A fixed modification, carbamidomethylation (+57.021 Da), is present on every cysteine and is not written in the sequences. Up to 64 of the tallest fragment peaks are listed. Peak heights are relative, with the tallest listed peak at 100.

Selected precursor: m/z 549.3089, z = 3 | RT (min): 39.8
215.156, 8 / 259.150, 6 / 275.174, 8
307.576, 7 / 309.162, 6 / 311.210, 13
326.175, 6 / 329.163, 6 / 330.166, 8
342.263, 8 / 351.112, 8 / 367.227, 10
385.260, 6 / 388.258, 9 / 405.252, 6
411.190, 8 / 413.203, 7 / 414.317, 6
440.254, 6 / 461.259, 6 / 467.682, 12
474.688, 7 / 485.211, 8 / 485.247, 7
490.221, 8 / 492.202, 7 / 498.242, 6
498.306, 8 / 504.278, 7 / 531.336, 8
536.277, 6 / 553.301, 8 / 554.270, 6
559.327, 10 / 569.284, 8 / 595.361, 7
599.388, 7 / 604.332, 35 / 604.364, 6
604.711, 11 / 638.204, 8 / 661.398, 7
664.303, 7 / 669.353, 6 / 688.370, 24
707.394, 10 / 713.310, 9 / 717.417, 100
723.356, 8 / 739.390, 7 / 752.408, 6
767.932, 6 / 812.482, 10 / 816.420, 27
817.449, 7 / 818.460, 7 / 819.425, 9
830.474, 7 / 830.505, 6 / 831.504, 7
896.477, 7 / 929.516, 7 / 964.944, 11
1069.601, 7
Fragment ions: y2+ (275.174), b3-H2O+ (311.210), LTD internal (330.166), y3+ (388.258), a5+ (531.336), b5+ (559.327), y5+ (604.332), b6+ (688.370), y12-NH3++ (707.394), y6+ (717.417), y7-H2O+ (812.482), b7+ (816.420), y7+ (830.505), b8+ (929.516), y9-H2O+ (1069.601)
Assignment: SKLMVEQILTDLQK
Match probability: 99%
Modifications: none
Molecular formula: C72H128N18O23S
Theoretical neutral mass: 1644.9120 Da
Precursor error: -4.4 ppm
Explained intensity: 44%
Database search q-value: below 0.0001
Protein match: UDP-glucose 4-epimerase (galE, P09147)
Protein positions: 152-165
Taxon: Escherichia coli
Measured neutral mass: 1644.905 Da
Order taken from the database: S1-V5, T10-D11, Q13-K14

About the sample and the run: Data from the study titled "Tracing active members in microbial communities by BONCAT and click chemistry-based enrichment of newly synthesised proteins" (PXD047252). Species listed for the study: Saccharomyces cerevisiae and Escherichia coli str. K-12 substr. W3110. Conditions of this sample: extract: newly synthesised protein eluate (amino acid-blocked streptavidin beads). Digestion: trypsin. Measured on Bruker Daltonics timsTOF series.